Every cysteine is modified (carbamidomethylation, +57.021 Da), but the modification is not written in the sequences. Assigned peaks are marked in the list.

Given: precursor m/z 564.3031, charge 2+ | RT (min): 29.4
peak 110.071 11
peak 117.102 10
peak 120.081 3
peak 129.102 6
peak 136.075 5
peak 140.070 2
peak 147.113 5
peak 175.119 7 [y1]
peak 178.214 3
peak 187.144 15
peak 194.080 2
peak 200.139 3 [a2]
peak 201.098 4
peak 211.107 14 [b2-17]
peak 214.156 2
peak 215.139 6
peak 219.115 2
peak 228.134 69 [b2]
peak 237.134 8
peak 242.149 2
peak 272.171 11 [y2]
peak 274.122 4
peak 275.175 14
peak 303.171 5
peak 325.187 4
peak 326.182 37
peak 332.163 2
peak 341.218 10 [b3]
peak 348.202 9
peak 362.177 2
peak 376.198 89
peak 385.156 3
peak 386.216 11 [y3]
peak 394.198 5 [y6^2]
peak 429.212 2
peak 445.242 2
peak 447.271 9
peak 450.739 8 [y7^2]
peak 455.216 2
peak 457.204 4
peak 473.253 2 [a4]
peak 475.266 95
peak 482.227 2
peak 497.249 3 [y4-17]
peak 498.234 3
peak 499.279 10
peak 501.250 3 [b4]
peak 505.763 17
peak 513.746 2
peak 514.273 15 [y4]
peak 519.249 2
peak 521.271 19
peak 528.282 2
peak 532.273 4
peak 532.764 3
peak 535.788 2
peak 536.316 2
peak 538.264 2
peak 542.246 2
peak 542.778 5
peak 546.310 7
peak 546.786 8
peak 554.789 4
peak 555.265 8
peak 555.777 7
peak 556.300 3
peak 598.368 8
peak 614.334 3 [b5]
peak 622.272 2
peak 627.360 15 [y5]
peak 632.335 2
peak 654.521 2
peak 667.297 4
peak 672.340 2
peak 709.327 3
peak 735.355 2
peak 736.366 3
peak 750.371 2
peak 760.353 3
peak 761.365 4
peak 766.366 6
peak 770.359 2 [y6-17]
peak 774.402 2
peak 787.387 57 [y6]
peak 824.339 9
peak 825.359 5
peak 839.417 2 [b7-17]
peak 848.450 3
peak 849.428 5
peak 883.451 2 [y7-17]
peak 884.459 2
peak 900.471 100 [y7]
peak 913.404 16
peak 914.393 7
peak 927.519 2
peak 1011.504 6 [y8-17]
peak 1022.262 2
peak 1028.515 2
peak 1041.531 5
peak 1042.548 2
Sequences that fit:
1. VQICLQNPR (prob. 0.99)
PTMs: only the fixed ones
Molecular formula: C47H82N16O14S
Monoisotopic mass: 1126.5917 Da
Mass error: -0.1 ppm
Share of listed intensity explained: 37%
Backbone bonds with an ion: 7 of 8
Stretches of unproven order: V1-Q2

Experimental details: Sample details: run type: standard. MS2 fragmentation method: HCD. Source: synthetic peptides.